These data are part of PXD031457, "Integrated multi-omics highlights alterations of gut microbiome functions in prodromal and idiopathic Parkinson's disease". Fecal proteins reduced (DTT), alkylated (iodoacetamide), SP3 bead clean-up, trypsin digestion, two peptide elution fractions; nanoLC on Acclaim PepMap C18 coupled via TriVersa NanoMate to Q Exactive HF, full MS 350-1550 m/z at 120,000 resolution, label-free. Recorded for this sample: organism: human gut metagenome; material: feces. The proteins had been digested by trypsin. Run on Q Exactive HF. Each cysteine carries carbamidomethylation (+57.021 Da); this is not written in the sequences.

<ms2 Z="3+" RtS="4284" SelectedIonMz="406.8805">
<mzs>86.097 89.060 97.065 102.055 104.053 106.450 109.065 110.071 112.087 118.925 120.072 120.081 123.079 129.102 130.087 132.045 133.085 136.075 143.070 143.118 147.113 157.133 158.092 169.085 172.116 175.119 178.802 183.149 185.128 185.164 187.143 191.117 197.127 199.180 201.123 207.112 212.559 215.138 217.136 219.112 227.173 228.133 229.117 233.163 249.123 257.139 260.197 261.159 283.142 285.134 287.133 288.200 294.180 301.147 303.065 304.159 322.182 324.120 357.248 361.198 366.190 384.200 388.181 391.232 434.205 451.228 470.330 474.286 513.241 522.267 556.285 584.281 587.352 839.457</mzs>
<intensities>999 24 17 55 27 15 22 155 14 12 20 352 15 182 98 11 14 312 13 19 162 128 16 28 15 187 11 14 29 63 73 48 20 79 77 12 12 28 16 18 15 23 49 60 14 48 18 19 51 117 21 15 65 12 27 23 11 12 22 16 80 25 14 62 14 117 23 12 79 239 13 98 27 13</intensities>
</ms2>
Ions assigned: y1 +R (175.119), y2 +E (304.159), y3 +F (451.228), y4 +A (522.267), y9+++ (361.198), b2 +HF (285.134), b2++ (143.070), b3 +V (384.200), b4 +E (513.241), b5 +A (584.281), y1-NH3 (158.092), y2-NH3 (287.133), y3-NH3 (434.205), b3-H2O (366.190), a2 (257.139), a5 (556.285), AI-CO internal (157.133), AI internal (185.128), AF-CO internal (191.117), VE-CO internal (201.123), AF internal (219.112), VE internal (229.117), immonium L/I (86.097), immonium E (102.055), immonium H (110.071), immonium R-NH3 (112.087), immonium F (120.081)
Candidate sequences:
1. HFVEAIAFER, probability 0.99
PTMs: none; Elemental formula: C57H83N15O15; Calculated mass: 1217.6193 Da; Bonds covered: 9 of 9; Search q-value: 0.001; Measured neutral mass: 1217.620 Da; Stretches of unproven order: none